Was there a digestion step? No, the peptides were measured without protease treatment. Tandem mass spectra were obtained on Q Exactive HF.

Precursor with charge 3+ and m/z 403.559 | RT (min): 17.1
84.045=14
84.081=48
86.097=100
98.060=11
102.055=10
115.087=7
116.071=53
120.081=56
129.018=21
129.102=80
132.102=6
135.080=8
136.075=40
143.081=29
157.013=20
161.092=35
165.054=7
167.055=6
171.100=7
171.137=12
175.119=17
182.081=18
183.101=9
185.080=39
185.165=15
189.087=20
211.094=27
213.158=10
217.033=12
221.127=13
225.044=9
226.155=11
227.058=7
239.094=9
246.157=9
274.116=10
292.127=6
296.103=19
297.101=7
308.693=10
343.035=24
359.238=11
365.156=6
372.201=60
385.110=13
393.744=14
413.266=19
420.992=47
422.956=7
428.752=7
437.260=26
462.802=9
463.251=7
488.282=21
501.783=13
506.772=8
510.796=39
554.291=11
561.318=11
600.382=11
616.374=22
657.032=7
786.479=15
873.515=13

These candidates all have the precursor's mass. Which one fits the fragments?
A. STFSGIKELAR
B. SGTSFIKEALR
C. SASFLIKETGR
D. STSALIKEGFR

STFSGIKELAR, candidate A. b and y ions with a match: 13 for A, 6 for B, 2 for C and 4 for D.

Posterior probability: 99%
Ions assigned: 84.045 -> Imm-E-H2O; 84.081 -> Imm-K-NH3; 86.097 -> Imm-L/I; 102.055 -> Imm-E; 120.081 -> Imm-F; 161.092 -> a2; 175.119 -> y1; 189.087 -> b2; 246.157 -> y2; 274.116 -> int(FSG-H2O); 292.127 -> int(FSG); 308.693 -> y5++; 359.238 -> y3; 393.744 -> y7++; 428.752 -> y8-NH3++; 437.260 -> y8++; 488.282 -> y4; 501.783 -> y9-H2O++; 510.796 -> y9++; 561.318 -> y10++; 616.374 -> y5; 786.479 -> y7; 873.515 -> y8